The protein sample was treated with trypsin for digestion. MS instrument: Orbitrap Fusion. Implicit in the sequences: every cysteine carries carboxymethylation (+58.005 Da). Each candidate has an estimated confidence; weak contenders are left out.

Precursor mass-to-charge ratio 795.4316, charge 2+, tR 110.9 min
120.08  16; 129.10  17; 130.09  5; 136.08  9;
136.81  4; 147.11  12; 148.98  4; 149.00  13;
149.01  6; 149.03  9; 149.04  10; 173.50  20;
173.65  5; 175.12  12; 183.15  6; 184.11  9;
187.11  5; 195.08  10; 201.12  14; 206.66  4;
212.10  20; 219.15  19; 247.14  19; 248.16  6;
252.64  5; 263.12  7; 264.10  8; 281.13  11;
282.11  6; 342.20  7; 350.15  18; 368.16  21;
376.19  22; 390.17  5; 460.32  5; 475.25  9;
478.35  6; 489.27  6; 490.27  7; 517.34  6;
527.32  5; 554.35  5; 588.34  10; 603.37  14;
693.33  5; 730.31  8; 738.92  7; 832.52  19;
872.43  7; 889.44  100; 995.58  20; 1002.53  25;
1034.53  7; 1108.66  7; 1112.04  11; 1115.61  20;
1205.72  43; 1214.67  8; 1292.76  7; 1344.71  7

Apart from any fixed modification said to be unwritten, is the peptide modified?
No, nothing to report.

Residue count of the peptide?
14 residues.

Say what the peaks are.
175.12  y1 +R
490.27  y4 +LSD
889.44  y8
1002.53  y9 +L
1115.61  y10 +L
1214.67  y11 +V
247.14  b2 +FV
376.19  b3 +E
475.25  b4 +V
588.34  b5 +L
872.43  y8-NH3
219.15  a2
342.20  internal EVL
120.08  Imm-F

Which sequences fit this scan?
FVEVLLPNSTLSDR
P(correct): 99%
Looks chimeric with: NPSSPLYTTLGVITK, 2+, precursor 795.94. Ions: y1 147.11, b2 212.10, y2 248.16, y8 832.52, y9 995.58, y11 1205.72, y12 1292.76